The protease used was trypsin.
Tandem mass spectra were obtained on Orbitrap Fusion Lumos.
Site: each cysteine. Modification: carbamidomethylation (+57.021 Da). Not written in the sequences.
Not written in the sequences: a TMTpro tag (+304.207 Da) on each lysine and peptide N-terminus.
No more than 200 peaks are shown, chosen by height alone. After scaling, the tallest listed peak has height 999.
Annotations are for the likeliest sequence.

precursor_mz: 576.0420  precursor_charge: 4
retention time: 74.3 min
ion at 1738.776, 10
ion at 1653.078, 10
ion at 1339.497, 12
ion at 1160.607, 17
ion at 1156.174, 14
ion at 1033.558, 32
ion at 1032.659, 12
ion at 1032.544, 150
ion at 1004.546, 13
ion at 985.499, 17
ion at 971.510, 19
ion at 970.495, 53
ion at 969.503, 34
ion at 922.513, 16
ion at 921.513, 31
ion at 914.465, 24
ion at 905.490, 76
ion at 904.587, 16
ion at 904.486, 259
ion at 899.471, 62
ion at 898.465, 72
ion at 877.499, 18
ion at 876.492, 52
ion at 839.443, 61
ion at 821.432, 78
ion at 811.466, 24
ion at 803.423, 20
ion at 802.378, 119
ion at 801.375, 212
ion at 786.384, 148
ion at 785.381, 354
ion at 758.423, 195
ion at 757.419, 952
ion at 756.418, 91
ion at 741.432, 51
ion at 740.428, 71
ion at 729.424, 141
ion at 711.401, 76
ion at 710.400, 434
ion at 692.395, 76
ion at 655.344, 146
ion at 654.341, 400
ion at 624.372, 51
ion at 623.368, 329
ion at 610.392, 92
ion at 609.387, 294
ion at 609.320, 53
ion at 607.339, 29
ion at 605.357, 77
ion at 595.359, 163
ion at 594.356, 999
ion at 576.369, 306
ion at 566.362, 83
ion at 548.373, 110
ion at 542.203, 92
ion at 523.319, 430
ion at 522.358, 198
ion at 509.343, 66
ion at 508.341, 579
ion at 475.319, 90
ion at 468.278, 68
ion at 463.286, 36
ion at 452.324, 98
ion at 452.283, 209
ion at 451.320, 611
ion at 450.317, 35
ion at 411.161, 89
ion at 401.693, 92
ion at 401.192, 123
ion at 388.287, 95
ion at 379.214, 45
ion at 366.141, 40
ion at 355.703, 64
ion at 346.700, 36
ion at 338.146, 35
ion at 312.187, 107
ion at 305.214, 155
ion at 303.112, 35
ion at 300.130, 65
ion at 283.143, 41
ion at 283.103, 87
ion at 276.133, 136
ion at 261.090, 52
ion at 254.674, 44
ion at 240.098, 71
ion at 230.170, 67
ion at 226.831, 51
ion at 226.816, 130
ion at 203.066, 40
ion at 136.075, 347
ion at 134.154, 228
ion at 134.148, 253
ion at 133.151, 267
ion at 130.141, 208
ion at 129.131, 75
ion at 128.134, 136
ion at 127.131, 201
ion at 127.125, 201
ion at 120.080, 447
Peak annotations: 451.320 y1 +K, 508.341 y2 +G, 254.674 y2++, 623.368 y3 +N[+0.9840], 312.187 y3++, 710.400 y4 +S, 355.703 y4++, 839.443 y5 +E, 452.283 b1 +F, 523.319 b2 +A, 594.356 b3 +A, 757.419 b4 +Y, 904.486 b5 +F, 1032.544 b6 +Q, 1160.607 b7 +Q, 605.357 y3-H2O, 692.395 y4-H2O, 346.700 y4-H2O++, 821.432 y5-H2O, 566.362 a3, 729.424 a4, 876.492 a5, 1004.546 a6, 203.066 SN[+0.9840] internal, 261.090 ME internal, 276.133 FQ internal, 300.130 QGN internal, 303.112 GNM internal, 120.080 immonium F, 136.075 immonium Y, 305.214 intact tag, 127.125 reporter ion, 127.131 reporter ion, 128.134 reporter ion, 129.131 reporter ion, 130.141 reporter ion, 133.151 reporter ion, 134.148 reporter ion, 134.154 reporter ion, 452.324 y1 13C, 509.343 y2 13C, 595.359 b3 13C, 624.372 y3 13C, 711.401 y4 13C, 758.423 b4 13C, 877.499 a5 13C, 905.490 b5 13C
Plausible peptides:
1) FAAYFQQGNMESN[+0.9840]GK (confidence 99%)
Modified residues: deamidation on N13
Formula: C90[13C]14H155N21[15N]4O31S
Calculated monoisotopic mass: 2300.1393 Da
Explained intensity: 68%
Observed mass: 2300.139 Da
Stretches of unproven order: G8-M10